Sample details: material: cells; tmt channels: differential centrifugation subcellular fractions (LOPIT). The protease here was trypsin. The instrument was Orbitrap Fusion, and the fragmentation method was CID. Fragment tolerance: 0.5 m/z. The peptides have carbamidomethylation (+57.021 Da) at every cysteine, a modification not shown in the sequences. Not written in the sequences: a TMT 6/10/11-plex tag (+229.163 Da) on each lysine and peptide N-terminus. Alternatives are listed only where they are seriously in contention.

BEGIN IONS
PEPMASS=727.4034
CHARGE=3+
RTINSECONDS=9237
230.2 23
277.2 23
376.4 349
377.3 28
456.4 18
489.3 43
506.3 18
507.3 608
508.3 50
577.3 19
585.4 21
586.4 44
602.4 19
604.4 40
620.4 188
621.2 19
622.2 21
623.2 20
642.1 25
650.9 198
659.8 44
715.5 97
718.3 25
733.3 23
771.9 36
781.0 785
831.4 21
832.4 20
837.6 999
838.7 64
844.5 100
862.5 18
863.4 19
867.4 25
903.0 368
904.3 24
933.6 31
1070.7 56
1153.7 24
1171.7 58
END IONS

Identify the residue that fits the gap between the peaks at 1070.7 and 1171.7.
The residue mass of threonine (T) is 101.0, which matches the gap of 101.0.

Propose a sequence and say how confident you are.
LLEGSDPETFELLMK
Reliability: 0.99

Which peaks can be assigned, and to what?
mz,ion
376.4,y1
377.3,y1 isotope
456.4,b2
489.3,y2-H2O
507.3,y2
508.3,y2 isotope
585.4,b3
586.4,b9++
620.4,y3
621.2,y3 isotope
650.9,b10-H2O++
715.5,y4-H2O or b11-H2O++
771.9,b12-H2O++
781.0,b12++
837.6,b13++
844.5,b6
862.5,y5
903.0,b14++
1070.7,b8
1171.7,b9

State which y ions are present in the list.
y1, y2, y3 and y5.